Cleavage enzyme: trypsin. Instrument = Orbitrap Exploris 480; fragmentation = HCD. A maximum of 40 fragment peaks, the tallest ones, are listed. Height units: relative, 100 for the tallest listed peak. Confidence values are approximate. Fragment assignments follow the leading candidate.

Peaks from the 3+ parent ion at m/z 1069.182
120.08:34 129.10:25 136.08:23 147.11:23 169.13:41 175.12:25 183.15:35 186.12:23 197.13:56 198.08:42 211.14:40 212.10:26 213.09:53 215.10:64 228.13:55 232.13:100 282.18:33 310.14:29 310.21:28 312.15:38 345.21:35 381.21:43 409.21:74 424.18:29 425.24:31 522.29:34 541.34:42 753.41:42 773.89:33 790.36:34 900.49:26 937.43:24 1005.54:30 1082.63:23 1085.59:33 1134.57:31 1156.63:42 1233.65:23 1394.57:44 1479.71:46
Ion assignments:
| m/z | ion |
|---|---|
| 232.13 | y2 |
| 345.21 | y3 |
| 541.34 | y5 |
| 753.41 | y7 |
| 900.49 | y8 |
| 1394.57 | b13 |
| 215.10 | y2-NH3 |
| 282.18 | internal API |
| 310.14 | internal PDP |
| 310.21 | internal PVI |
| 312.15 | internal DPV |
| 409.21 | internal PDPV |
| 425.24 | internal DPVI |
| 522.29 | internal PDPVI |
| 120.08 | Imm-F |
ID: DTTTGDTLC(+57.02)DDKAPIILESMQFPDPVINV - toss-up